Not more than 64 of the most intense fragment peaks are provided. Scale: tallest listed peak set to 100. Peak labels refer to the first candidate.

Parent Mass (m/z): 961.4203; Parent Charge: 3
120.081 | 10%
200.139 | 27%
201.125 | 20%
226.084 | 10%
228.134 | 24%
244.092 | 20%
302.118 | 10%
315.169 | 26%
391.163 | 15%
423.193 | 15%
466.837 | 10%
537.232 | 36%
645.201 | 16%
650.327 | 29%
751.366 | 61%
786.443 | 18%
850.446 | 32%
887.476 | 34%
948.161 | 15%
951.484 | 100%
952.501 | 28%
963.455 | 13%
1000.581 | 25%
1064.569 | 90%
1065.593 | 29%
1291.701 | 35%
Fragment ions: no assignments
Candidate: no reliable match
Observed mass: 2881.239 Da

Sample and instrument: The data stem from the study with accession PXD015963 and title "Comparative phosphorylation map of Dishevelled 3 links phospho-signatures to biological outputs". The sample was taken from Homo sapiens. The study maps phosphorylation of human DVL3 induced by eight kinases (CK1ε, NEK2, PLK1, CK2α, RIPK4, PKCδ, TTBK2, Aurora A) to link phospho-signatures to function. FLAG-DVL3 was overexpressed in HEK293T cells alone (two controls per experiment) or with one kinase in three independent experiments. Immunoprecipitated DVL3 was analysed both unenriched (site occupancy) and after TiO2 phosphopeptide enrichment. Sample conditions: strain: HEK293T; material: cells, anti-FLAG immunoprecipitate (DVL3 gel band); genotype: FLAG-DVL3 overexpression; treatment: PLK1 co-expression; extract: TiO2 phosphopeptide enrichment. Digest: trypsin. Spectra were acquired by HCD fragmentation; the instrument was LTQ Orbitrap Elite.